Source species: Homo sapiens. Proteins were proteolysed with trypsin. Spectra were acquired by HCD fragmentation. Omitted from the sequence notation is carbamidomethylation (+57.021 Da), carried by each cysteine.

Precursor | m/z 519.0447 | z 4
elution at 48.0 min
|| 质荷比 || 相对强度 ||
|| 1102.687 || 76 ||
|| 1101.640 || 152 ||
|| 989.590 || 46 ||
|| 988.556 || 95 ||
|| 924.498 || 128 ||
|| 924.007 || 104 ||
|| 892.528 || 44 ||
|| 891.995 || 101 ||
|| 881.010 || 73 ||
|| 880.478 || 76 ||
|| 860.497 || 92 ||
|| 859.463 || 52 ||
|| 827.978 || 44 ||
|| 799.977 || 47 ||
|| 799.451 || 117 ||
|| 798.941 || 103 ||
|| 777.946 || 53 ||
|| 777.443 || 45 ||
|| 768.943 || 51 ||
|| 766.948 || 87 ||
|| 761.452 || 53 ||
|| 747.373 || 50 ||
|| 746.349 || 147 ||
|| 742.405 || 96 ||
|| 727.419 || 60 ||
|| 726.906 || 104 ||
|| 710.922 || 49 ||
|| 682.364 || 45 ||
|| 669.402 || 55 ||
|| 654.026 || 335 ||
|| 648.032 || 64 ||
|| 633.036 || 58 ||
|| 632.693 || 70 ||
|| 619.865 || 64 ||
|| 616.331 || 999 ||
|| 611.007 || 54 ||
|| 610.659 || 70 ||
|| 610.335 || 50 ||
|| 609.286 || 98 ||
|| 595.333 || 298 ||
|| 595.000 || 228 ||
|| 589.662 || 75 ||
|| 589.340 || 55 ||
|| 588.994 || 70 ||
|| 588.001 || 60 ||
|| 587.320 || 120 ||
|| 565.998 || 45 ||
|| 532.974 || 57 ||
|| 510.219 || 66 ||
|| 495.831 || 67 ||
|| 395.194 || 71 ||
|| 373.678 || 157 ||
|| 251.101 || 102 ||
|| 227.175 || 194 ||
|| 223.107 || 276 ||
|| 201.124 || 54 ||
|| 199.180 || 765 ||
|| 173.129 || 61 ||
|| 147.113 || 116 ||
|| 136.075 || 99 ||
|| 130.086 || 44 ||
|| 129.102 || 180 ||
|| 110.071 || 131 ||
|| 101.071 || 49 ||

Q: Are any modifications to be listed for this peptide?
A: Yes, list oxidation on M16.

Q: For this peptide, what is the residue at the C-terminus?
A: K (lysine).

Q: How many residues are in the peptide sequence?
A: 17 residues in total.

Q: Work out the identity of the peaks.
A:
mz,ion
147.113,y1 +K
395.194,y3 +TM[Oxidation]
510.219,y4 +D
609.286,y5 +V
746.349,y6 +H
373.678,y6^2
742.405,y12^2
798.941,y13^2 +I
880.478,y14^2 +Y
587.320,y14^3
616.331,y15^3 +S
654.026,y16^3 +L
227.175,b2 +LL
129.102,y1-H2O
130.086,y1-NH3
766.948,y13-CH4SO^2
199.180,a2
173.129,internal-LS-CO
201.124,internal-LS
223.107,internal-SY-CO
251.101,internal-SY
101.071,Imm-Q
110.071,Imm-H
136.075,Imm-Y

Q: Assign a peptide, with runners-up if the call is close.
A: {"LLSYIQRLVQIHVDTM[Oxidation]K": "99%"}

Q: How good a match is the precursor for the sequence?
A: By calculation the m/z is 519.0436, which means an error of +2.1 ppm.

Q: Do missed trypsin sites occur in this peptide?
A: 1 left uncut: after R7.